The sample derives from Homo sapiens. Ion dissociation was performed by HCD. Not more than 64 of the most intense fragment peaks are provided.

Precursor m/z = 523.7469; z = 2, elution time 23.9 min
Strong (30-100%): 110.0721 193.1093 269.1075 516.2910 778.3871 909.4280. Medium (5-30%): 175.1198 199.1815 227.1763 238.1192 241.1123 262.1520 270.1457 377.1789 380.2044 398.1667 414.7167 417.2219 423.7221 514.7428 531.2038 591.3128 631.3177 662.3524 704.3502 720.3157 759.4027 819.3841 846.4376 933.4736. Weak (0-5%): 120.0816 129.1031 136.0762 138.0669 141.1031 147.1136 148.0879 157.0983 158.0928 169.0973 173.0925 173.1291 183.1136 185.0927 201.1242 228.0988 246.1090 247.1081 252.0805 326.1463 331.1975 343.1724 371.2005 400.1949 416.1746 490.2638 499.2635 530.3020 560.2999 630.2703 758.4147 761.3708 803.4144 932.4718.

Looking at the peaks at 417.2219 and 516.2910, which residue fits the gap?
It works out to 99.0691, which fits valine (V) (residue mass 99.0684).

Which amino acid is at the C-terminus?
Arginine, symbol R.

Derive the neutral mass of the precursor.
The expression (m/z − 1.00728) × 2 evaluates to 1045.479 Da.

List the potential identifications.
HMFDVGGQR (99%)

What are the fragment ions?
778.3871 [y7+] | 909.4280 [y8+] | 110.0721 [H immonium] | 269.1075 [b2+] | 516.2910 [y5+] | 631.3177 [y6+] | 241.1123 [a2+] | 398.1667 [b3-H2O+] | 417.2219 [y4+] | 175.1198 [y1+] | 514.7428 [p-H2O++] | 531.2038 [b4+] | 129.1031 [VG-CO internal] | 400.1949 [y4-NH3+] | 416.1746 [b3+] | 630.2703 [b5+] | 499.2635 [y5-NH3+] | 157.0983 [VG internal] | 120.0816 [F immonium] | 343.1724 [y3-NH3+] | 158.0928 [y1-NH3+]